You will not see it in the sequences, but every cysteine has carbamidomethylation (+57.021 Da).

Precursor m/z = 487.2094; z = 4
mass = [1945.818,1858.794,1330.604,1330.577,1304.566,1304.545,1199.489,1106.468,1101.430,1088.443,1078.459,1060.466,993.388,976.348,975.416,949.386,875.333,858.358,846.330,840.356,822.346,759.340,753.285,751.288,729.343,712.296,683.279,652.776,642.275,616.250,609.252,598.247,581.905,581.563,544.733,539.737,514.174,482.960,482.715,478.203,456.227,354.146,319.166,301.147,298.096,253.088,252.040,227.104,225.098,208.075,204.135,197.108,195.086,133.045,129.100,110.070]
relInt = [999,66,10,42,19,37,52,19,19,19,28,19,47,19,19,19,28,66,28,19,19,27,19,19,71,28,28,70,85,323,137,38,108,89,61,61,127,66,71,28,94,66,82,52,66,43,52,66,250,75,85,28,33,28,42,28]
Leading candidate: SHECKPEGYEICHDGK
Confidence: 99%
Formula: C80H120N24O29S2
Theoretical neutral mass: 1944.8094 Da
Intensity explained: 80%
Bonds covered: 12 of 15
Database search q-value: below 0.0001
Protein: Serine/threonine-protein phosphatase with EF-hands (PPEF1, A0A8D1HS82)
Assigned peaks: 204.135 (y2), 319.166 (y3), 456.227 (y4), 616.250 (y5), 729.343 (y6), 1078.459 (y9), 539.737 (y9++), 1304.566 (y11), 652.776 (y11++), 1858.794 (y15), 225.098 (b2), 354.146 (b3), 514.174 (b4), 642.275 (b5), 1088.443 (b9), 544.733 (b9++), 609.252 (b10++), 1330.577 (b11), 581.563 (b14+++), 301.147 (y3-H2O), 598.247 (y5-H2O), 712.296 (y6-NH3), 840.356 (y7-H2O), 1060.466 (y9-H2O), 1199.489 (b10-H2O), 482.715 (p-H2O++++), 482.960 (p-NH3++++), 1945.818 (p), 227.104 (internal PE), 298.096 (internal CH), 110.070 (immonium H), 133.045 (immonium C(cam))

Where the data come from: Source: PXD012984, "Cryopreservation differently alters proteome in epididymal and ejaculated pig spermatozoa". The material is from Sus scrofa domesticus. Conditions of this sample: material: spermatozoa. Proteolysis was carried out with trypsin. Measurements were performed with TripleTOF 5600 as the instrument.